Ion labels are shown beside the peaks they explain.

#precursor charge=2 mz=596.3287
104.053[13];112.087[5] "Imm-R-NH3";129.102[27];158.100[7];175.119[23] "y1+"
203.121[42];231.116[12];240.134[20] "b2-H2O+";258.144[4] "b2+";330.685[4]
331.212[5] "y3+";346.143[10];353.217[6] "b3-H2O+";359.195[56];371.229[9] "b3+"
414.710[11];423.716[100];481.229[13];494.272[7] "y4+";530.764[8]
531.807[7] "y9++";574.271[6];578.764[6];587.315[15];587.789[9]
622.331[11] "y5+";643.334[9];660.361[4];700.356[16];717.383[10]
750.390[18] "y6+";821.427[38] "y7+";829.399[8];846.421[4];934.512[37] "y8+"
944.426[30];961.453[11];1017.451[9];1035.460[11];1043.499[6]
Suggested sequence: EKLAQQYGVR (0.99)
Mods: none; Molecular formula: C52H86N16O16; Calculated monoisotopic mass: 1190.6408 Da; Error: +1.7 ppm; Explained intensity: 29%; Bonds covered: 8 of 9; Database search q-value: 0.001; Source protein: Thioredoxin domain (Amuc_0147, B2ULU7); Protein positions: 97-106; Neutral mass: 1190.643 Da; Stretches of unproven order: G8-V9

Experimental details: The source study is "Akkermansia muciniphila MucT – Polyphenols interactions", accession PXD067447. The sample is from Akkermansia muciniphila ATCC BAA-835. Conditions of this sample: strain: MucT (ATCC BAA-835); material: cells; medium: basal medium; treatment: vehicle control; time: 21 h. For digestion, trypsin was used. Acquisition details: instrument Orbitrap Exploris 480, fragmentation HCD.